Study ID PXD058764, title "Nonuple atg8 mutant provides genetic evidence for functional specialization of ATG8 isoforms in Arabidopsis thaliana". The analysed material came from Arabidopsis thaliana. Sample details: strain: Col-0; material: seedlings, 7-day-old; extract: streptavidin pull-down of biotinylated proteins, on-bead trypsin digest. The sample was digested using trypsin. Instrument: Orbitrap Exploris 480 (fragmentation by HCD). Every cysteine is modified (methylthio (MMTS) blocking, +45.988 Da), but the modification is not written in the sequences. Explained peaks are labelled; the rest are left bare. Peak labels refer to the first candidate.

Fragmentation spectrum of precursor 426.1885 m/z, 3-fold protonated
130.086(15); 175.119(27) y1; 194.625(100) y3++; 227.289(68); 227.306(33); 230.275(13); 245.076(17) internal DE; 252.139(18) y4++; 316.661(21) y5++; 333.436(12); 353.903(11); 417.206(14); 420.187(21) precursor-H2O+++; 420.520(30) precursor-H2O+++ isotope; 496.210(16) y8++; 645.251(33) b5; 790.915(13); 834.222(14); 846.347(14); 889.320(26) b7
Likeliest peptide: ERDEDEDGRR
ID confidence: very high
PTMs: none
Formula: C47H77N19O23
Precursor mass error: -0.2 ppm
Share of listed intensity explained: 60%